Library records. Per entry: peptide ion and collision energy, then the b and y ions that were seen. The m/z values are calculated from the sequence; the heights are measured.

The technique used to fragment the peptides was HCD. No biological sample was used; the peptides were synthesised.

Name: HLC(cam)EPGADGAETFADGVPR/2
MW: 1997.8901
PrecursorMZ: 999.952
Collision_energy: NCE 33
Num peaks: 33
175.1190 74 y(1)+
251.1503 818 b(2)+
272.1717 135 y(2)+
371.2401 16 y(3)+
411.1809 157 b(3)+
428.2616 778 y(4)+
540.2235 478 b(4)+
543.2885 30 y(5)+
614.3256 44 y(6)+
637.2762 10 b(5)+
693.2932 9 b(13)++
694.2977 20 b(6)+
730.3442 163 y(15)++
761.3940 58 y(7)+
765.3348 56 b(7)+
814.8359 9 b(16)++
862.4418 114 y(8)+
880.3618 93 b(8)+
937.3832 11 b(9)+
1008.4203 23 b(10)+
1062.5215 36 y(10)+
1119.5430 524 y(11)+
1137.4629 32 b(11)+
1234.5698 127 y(12)+
1305.6069 58 y(13)+
1362.6284 116 y(14)+
1459.6812 999 y(15)+
1571.6431 64 b(15)+
1588.7238 166 y(16)+
1628.6646 19 b(16)+
1727.7330 24 b(17)+
1748.7544 384 y(17)+
1861.8385 71 y(18)+

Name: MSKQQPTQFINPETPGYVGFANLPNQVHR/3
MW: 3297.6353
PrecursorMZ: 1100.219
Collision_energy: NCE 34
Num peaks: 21
175.1190 260 y(1)+
312.1779 130 y(2)+
375.7039 80 y(6)++
411.2463 45 y(3)+
475.2333 69 b(4)+
750.4006 999 y(6)+
834.9339 318 y(15)++
863.4846 155 y(7)+
885.4577 120 y(16)++
977.5275 265 y(8)+
998.5054 283 y(18)++
1048.5647 263 y(9)+
1055.5269 93 y(19)++
1195.6331 98 y(10)+
1252.6545 612 y(11)+
1348.6826 100 y(24)++
1351.7229 264 y(12)+
1571.8077 112 y(14)+
1668.8605 601 y(15)+
1769.9082 118 y(16)+
1996.0035 202 y(18)+

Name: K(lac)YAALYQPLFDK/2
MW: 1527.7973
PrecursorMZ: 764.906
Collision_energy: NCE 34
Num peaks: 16
147.1128 102 y(1)+
262.1397 95 y(2)+
364.1867 262 b(2)+
374.2054 15 y(6)++
409.2082 196 y(3)+
435.2238 539 b(3)+
506.2609 73 b(4)+
522.2922 32 y(4)+
619.3450 999 y(5)+
747.4036 73 y(6)+
782.4083 17 b(6)+
910.4669 224 y(7)+
1023.5510 158 y(8)+
1094.5880 219 y(9)+
1165.6252 367 y(10)+
1328.6885 99 y(11)+

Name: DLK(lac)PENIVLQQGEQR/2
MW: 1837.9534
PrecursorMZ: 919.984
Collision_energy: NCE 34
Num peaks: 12
175.1190 706 y(1)+
229.1183 148 b(2)+
303.1775 88 y(2)+
429.2344 298 b(3)+
617.3002 94 y(5)+
745.3588 146 y(6)+
858.4428 310 y(7)+
957.5112 293 y(8)+
1070.5953 101 y(9)+
1184.6382 121 y(10)+
1313.6808 78 y(11)+
1410.7335 999 y(12)+

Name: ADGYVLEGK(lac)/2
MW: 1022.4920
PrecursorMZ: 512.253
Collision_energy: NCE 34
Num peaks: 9
187.0713 549 b(2)+
244.0928 294 b(3)+
405.1980 734 y(3)+
518.2820 999 y(4)+
617.3505 889 y(5)+
619.3086 67 b(6)+
780.4138 127 y(6)+
837.4352 624 y(7)+
952.4622 221 y(8)+

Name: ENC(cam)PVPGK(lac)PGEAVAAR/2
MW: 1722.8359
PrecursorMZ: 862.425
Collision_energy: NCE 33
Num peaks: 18
175.1190 55 y(1)+
244.0928 56 b(2)+
246.1561 13 y(2)+
317.1932 25 y(3)+
385.7114 6 y(8)++
416.2616 10 y(4)+
485.7694 12 y(9)++
487.2987 49 y(5)+
562.8066 105 y(11)++
616.3413 4 y(6)+
660.8671 4 y(13)++
673.3628 13 y(7)+
770.4155 407 y(8)+
970.5316 26 y(9)+
1027.5531 59 y(10)+
1124.6058 999 y(11)+
1223.6743 31 y(12)+
1320.7271 214 y(13)+

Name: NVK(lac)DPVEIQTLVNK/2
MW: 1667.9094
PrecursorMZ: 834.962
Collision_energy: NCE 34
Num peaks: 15
147.1128 492 y(1)+
214.1186 436 b(2)+
261.1557 359 y(2)+
360.2242 183 y(3)+
414.2347 597 b(3)+
473.3082 179 y(4)+
529.2617 170 b(4)+
574.3559 218 y(5)+
702.4145 136 y(6)+
815.4985 222 y(7)+
944.5411 242 y(8)+
1043.6095 117 y(9)+
1140.6624 999 y(10)+
1255.6892 404 y(11)+
1455.8053 211 y(12)+

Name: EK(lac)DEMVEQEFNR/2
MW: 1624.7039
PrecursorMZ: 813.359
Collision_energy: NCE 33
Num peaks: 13
175.1190 370 y(1)+
289.1619 89 y(2)+
330.1660 141 b(2)+
436.2303 340 y(3)+
445.1929 147 b(3)+
565.2729 309 y(4)+
574.2355 104 b(4)+
693.3315 492 y(5)+
822.3741 999 y(6)+
921.4424 852 y(7)+
1052.4829 628 y(8)+
1181.5255 369 y(9)+
1296.5525 965 y(10)+

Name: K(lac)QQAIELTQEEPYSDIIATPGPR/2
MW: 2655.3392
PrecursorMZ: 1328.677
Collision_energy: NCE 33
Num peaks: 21
175.1190 110 y(1)+
329.1819 445 b(2)+
426.2459 522 y(4)+
457.2405 343 b(3)+
527.2936 186 y(5)+
528.2776 390 b(4)+
598.3307 266 y(6)+
641.3617 108 b(5)+
711.4148 130 y(7)+
770.4043 98 b(6)+
824.4988 343 y(8)+
883.4883 76 b(7)+
939.5258 78 y(9)+
1026.5579 113 y(10)+
1286.6740 999 y(12)+
1415.7166 347 y(13)+
1467.7325 90 b(12)+
1544.7592 313 y(14)+
1672.8177 187 y(15)+
1773.8654 365 y(16)+
1886.9495 177 y(17)+

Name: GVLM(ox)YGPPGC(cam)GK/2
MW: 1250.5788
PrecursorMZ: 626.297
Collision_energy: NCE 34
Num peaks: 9
147.1128 316 y(1)+
157.0972 171 b(2)+
204.1343 101 y(2)+
270.1812 373 b(3)+
336.6603 23 y(7)++
417.2166 111 b(4)+
421.1864 90 y(4)+
637.3014 19 b(6)+
672.3134 999 y(7)+

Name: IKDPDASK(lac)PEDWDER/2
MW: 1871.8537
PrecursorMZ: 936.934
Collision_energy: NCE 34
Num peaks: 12
175.1190 482 y(1)+
242.1863 205 b(2)+
304.1616 999 y(2)+
357.2133 445 b(3)+
419.1885 94 y(3)+
569.2930 88 b(5)+
617.2728 466 y(9)++
640.3301 110 b(6)+
727.3621 110 b(7)+
758.8312 124 y(12)++
880.3921 74 y(14)++
946.3901 68 y(7)+

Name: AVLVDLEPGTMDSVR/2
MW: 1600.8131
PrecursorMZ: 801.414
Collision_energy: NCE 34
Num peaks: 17
171.1128 324 b(2)+
175.1190 208 y(1)+
274.1874 21 y(2)+
284.1969 343 b(3)+
361.2194 580 y(3)+
383.2653 27 b(4)+
431.7080 26 y(8)++
476.2463 144 y(4)+
498.2922 64 b(5)+
740.4189 23 b(7)+
765.3560 45 y(7)+
862.4088 999 y(8)+
991.4513 159 y(9)+
1104.5354 170 y(10)+
1219.5624 300 y(11)+
1318.6307 126 y(12)+
1431.7148 35 y(13)+

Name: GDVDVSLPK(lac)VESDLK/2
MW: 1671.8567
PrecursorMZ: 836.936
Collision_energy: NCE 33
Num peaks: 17
147.1128 104 y(1)+
173.0557 70 b(2)+
260.1969 80 y(2)+
272.1241 145 b(3)+
375.2238 18 y(3)+
387.1510 346 b(4)+
462.2558 103 y(4)+
486.2195 66 b(5)+
494.2715 48 y(8)++
573.2515 39 b(6)+
591.2985 152 y(5)+
690.3668 124 y(6)+
987.5357 999 y(8)+
1100.6198 153 y(9)+
1187.6519 408 y(10)+
1286.7202 63 y(11)+
1401.7472 58 y(12)+

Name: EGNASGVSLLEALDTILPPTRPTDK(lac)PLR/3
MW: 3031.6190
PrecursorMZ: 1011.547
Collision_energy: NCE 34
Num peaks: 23
175.1190 231 y(1)+
301.1143 195 b(3)+
372.1514 55 b(4)+
385.2558 79 y(3)+
459.1834 87 b(5)+
516.2049 58 b(6)+
585.3719 999 y(4)+
615.2733 63 b(7)+
675.3804 332 y(11)++
731.9225 67 y(12)++
838.9883 638 y(14)++
896.5018 128 y(15)++
898.4993 90 y(7)+
953.0438 143 y(16)++
988.5624 244 y(17)++
1053.0837 319 y(18)++
1054.6003 203 y(8)+
1109.6257 209 y(19)++
1166.1677 175 y(20)++
1209.6837 938 y(21)++
1259.2180 129 y(22)++
1287.7288 353 y(23)++
1331.2448 221 y(24)++